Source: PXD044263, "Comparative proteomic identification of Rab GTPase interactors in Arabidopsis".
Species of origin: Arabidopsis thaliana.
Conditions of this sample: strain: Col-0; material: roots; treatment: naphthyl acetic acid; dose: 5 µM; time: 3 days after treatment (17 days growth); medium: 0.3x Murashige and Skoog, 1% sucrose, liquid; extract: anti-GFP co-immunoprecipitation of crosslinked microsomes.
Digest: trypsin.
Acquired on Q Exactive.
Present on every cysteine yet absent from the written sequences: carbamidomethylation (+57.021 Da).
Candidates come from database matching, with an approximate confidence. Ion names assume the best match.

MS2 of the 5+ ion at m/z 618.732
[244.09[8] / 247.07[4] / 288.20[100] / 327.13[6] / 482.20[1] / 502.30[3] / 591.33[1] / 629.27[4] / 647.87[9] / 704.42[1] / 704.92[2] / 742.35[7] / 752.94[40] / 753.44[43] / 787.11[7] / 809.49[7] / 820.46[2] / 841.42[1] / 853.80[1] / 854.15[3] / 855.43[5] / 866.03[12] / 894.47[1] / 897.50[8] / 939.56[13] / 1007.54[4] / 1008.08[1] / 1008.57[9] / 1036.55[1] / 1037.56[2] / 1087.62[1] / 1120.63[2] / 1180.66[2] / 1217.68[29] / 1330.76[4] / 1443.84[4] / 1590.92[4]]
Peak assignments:
288.20  y2 +IR
897.50  y7
591.33  y9²⁺ +QR
647.87  y10²⁺ +L
704.42  y11²⁺ +I
752.94  y12²⁺ +P
502.30  y12³⁺
809.49  y13²⁺ +I
866.03  y14²⁺ +L
939.56  y15²⁺ +F
1008.08  y16²⁺ +H
787.11  y20³⁺
244.09  int(DQ)
247.07  int(MD)
753.44  y12²⁺ M+1
Candidate sequences:
1. GVMDQTVGEGTHFLIPILQRPHIFDIR (0.90)
Modifications: none | Monoisotopic mass: 3088.6280 Da | Intensity explained: 73% | Organism: Arabidopsis thaliana | Precursor neutral mass: 3088.624 Da